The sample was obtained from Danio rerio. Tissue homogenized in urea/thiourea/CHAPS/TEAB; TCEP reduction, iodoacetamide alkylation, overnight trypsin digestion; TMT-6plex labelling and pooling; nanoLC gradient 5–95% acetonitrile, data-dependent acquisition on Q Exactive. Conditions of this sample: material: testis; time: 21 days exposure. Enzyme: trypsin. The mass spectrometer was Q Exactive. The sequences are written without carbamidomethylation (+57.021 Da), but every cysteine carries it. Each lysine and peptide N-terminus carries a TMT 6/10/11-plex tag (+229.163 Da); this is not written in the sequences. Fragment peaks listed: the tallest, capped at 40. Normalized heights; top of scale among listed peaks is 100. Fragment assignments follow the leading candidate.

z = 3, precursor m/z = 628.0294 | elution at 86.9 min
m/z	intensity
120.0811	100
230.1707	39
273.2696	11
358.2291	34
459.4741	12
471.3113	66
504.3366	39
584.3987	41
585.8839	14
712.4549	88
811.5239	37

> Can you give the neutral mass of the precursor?
1881.066 Da, obtained as 3 × (m/z − 1.00728).

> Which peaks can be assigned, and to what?
y2 (504.3366); b1 (358.2291); b2 (471.3113); b3 (584.3987); b4 (712.4549); b5 (811.5239); Imm-F (120.0811); cleaved tag (230.1707)

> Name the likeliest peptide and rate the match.
QILQVFEQYQK, 0.99

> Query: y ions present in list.
y2.

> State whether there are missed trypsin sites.
Zero missed sites.

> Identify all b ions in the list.
b1, b2, b3, b4 and b5.